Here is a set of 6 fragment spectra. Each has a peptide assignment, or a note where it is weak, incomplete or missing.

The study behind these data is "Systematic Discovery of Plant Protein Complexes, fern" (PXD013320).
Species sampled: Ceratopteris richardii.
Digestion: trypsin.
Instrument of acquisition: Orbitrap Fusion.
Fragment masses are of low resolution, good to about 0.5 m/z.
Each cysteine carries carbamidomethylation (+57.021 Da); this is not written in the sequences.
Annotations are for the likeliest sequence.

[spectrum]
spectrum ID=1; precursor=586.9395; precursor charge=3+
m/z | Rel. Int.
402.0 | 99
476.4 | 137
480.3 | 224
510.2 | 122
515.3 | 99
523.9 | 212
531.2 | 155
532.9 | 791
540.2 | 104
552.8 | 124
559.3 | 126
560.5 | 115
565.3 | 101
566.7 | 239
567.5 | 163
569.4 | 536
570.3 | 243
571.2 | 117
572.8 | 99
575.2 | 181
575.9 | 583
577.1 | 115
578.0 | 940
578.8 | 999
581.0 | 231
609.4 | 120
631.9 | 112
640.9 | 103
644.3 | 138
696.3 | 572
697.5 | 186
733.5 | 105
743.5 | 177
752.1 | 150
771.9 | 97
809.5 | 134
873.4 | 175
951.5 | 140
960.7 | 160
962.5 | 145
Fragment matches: -
Possible identities: not identified

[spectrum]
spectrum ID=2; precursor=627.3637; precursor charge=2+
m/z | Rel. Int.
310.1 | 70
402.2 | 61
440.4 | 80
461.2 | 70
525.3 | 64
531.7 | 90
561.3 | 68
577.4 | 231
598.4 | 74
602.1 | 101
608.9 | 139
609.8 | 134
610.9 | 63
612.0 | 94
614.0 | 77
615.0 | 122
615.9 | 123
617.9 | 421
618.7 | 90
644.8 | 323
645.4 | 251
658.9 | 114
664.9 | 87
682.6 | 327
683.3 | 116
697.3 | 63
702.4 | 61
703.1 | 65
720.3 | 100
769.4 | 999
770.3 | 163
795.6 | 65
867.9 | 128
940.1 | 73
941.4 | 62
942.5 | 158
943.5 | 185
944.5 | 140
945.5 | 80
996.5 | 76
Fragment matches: -
Possible identities: unassigned

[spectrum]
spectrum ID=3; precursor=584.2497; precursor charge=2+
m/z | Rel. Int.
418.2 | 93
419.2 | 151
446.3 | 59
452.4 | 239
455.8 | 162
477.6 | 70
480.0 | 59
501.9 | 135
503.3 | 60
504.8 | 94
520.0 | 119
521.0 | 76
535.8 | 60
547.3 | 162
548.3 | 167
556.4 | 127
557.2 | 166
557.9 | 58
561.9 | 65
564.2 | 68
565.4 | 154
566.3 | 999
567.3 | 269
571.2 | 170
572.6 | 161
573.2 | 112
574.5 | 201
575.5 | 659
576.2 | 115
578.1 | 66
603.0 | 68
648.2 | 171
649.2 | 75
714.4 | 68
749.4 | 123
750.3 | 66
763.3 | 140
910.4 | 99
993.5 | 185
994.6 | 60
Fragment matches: {"418.2": "y3", "547.3": "y4", "648.2": "y5", "763.3": "y6", "910.4": "y7", "455.8": "y7^2+", "993.5": "b8", "503.3": "b4-NH3", "520.0": "y8^2+ or b4", "575.5": "precursor-H2O^2+", "649.2": "y5 13C", "994.6": "b8 13C"}
Possible identities:
1. EQFDTENER: very likely
Share of listed intensity explained: 32%
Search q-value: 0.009
Order not shown by the fragments: E1-Q2, N7-E8

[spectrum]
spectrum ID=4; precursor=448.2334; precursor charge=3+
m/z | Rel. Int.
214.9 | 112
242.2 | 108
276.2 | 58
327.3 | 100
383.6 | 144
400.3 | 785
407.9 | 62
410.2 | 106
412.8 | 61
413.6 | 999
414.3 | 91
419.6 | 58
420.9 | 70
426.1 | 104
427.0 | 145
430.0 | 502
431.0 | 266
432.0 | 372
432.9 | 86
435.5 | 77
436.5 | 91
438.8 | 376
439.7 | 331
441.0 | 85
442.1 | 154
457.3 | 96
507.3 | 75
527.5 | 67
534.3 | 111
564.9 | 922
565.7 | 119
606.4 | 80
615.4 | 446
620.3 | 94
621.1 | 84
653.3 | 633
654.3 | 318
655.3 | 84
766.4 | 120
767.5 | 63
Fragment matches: -
Possible identities: none found

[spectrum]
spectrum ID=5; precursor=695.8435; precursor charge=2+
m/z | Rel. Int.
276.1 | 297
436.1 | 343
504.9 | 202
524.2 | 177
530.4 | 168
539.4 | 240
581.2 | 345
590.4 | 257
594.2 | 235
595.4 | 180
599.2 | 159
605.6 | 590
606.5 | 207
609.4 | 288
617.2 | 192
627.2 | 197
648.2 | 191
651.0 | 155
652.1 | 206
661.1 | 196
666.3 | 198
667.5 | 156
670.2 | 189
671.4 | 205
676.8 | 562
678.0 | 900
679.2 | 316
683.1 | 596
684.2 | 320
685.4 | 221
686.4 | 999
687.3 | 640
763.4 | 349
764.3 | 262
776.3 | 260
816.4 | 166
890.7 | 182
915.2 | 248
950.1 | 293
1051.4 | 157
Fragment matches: -
Possible identities: unknown

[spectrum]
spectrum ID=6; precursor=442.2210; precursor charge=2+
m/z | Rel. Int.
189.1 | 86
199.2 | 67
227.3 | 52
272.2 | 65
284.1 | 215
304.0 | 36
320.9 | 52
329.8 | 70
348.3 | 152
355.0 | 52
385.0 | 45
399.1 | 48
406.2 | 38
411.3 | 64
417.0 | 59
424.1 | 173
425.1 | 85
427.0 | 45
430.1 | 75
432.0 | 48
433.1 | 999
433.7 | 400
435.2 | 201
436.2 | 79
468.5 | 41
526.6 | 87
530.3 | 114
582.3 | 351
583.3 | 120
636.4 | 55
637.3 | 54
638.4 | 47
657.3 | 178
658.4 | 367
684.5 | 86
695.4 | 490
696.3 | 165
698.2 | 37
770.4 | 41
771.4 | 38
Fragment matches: {"435.2": "y3", "582.3": "y4", "695.4": "y5", "348.3": "y5^2+", "189.1": "b2", "284.1": "b3-H2O", "433.1": "precursor-H2O^2+", "436.2": "y3 13C", "583.3": "y4 13C", "696.3": "y5 13C"}
Possible identities:
1. STLFEMR: likely